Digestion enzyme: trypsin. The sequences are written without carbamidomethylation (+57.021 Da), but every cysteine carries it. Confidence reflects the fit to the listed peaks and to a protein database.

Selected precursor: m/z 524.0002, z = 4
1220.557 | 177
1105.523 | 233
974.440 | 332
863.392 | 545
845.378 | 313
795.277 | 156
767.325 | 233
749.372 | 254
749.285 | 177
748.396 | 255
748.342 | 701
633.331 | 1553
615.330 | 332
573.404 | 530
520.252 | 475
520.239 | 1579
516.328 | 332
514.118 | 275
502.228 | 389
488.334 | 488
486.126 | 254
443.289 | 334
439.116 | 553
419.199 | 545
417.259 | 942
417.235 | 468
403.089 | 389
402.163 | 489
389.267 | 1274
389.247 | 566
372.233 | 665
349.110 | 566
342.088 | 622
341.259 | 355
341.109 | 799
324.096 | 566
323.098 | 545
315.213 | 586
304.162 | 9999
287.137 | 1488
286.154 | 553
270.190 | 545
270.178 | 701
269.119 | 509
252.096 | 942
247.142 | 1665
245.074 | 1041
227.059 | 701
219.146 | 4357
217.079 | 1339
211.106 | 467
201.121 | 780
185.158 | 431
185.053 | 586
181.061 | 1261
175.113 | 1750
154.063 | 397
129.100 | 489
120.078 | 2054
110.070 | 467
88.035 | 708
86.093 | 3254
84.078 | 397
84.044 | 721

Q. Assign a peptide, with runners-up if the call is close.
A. FVGLVIDEDNQDDLTDER (99%)

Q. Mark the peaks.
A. 175.113 -> y1, 419.199 -> y3, 520.239 -> y4, 633.331 -> y5, 748.342 -> y6, 863.392 -> y7, 1105.523 -> y9, 1220.557 -> y10, 247.142 -> b2, 304.162 -> b3, 417.259 -> b4, 516.328 -> b5, 287.137 -> y2-17, 402.163 -> y3-17, 502.228 -> y4-18, 615.330 -> y5-18, 845.378 -> y7-18, 974.440 -> y8-17, 286.154 -> b3-18, 219.146 -> a2, 488.334 -> a5, 84.044 -> imm. E-18, 120.078 -> imm. F

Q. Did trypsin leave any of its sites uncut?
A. Count: 0.

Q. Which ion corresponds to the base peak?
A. m/z 304.162 is labelled b3, which refers to the first 3 residues (FVG), charge 1+.

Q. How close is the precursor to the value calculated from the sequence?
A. Error +5.7 ppm vs. calculated m/z 523.9972.